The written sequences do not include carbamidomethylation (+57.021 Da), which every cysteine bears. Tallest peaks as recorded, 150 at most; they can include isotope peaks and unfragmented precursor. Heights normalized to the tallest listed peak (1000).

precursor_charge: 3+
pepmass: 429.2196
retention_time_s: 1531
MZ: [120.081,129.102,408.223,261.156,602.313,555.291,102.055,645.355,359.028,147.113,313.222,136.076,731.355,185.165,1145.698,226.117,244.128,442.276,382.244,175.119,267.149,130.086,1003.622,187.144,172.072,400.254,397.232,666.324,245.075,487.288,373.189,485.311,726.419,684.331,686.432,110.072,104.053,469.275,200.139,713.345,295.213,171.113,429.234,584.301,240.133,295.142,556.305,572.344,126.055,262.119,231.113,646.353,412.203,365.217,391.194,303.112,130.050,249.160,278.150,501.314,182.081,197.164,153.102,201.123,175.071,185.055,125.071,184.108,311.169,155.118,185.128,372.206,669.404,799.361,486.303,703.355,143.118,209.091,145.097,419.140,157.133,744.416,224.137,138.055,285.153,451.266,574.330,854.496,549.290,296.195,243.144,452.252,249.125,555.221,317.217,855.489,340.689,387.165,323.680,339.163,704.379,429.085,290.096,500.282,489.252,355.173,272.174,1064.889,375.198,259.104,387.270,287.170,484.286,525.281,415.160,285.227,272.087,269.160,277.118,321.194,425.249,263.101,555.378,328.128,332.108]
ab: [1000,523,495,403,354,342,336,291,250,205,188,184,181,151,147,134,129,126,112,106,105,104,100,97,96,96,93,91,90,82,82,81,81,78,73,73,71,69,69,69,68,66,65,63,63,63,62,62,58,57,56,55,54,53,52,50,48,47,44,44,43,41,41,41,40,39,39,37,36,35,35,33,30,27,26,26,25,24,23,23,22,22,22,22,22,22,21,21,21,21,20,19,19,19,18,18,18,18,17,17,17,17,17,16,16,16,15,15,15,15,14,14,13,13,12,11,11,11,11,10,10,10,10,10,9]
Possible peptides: {"KAISSDEFFNK": "99%"}
Mass error: +1.5 ppm; Matched intensity: 58%; Bond coverage: 9 of 10; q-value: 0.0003; Measured neutral mass: 1284.637 Da
Assignments: imm F 120.081, y1-H2O 129.102, y3 408.223, y2 261.156, b6 602.313, y4 555.291, imm E 102.055, y1 147.113, b3 313.222, b7 731.355, y2-NH3 244.128, b4-H2O 382.244, internal FF-CO 267.149, y1-NH3 130.086, b4 400.254, y5-H2O 666.324, internal DE 245.075, b5 487.288, y5 684.331, b5-H2O 469.275, b2 200.139, b7-H2O 713.345, b3-H2O 295.213, b6-H2O 584.301, internal FF 295.142, internal FN 262.119, y3-NH3 391.194, y4++ 278.150, internal IS 201.123, internal SS 175.071, internal AI 185.128, y6 799.361, internal SSDE 419.140, internal AI-CO 157.133, b3-NH3 296.195, y2-H2O 243.144, internal EF-CO 249.125, internal SSD 290.096, a3 285.227, internal SSD-H2O 272.087, internal EF 277.118, internal SDE 332.108

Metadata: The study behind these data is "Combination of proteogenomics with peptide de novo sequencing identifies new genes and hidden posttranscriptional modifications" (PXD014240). Species: Sordaria macrospora. Sample details: strain: R19027 (wild type); genotype: wild type; genome: PRJNA391581; material: mycelium; time: 7 days; medium: BMM liquid medium; method: trypsin digestion, pH 8. Peptides were produced with trypsin as the protease.